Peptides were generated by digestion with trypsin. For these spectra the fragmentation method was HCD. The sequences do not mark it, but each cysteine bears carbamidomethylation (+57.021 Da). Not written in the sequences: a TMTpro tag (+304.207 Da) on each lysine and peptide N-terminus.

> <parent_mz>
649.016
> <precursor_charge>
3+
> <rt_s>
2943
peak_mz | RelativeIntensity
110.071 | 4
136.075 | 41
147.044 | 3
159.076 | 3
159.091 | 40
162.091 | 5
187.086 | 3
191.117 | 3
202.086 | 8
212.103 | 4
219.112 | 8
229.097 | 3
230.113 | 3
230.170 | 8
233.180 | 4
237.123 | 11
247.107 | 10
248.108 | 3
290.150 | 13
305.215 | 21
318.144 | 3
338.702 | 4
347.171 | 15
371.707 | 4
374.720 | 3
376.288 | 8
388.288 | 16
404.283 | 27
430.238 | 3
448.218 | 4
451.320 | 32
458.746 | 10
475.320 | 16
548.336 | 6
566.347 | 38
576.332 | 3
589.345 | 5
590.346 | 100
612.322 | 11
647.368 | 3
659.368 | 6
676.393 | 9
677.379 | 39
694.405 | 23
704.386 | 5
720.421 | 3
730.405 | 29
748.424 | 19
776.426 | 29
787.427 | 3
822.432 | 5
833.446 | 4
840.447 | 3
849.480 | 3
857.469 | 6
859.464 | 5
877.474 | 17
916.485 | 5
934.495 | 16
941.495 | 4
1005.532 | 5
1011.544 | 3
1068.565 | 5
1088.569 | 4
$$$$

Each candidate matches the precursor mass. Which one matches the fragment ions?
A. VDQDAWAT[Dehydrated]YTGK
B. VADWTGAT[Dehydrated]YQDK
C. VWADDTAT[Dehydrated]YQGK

(B)
The counts of b and y ions that match are 4 for A, 14 for B and 3 for C.

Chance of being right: 0.90
Peak assignments: immonium Y 136.075, int(TG) 159.076, immonium W 159.091, int(GAT[Dehydrated]) 212.103, int(T[Dehydrated]Y-28) 219.112, int(T[Dehydrated]Y-18) 229.097, int(TGA) 230.113, int(T[Dehydrated]Y) 247.107, cleaved tag 305.215, int(AT[Dehydrated]Y) 318.144, y3-18^2+ 338.702, a1 376.288, b1 404.283, y1 451.320, b2 475.320, y2-18 548.336, y2 566.347, b3 590.346, y3-18 676.393, y3-17 677.379, y3 694.405, b4 776.426, y4-17 840.447, a5 849.480, y4 857.469, b5-18 859.464, b5 877.474, b6-18 916.485, b6 934.495, b7 1005.532, y6 1011.544, y7 1068.565, b8 1088.569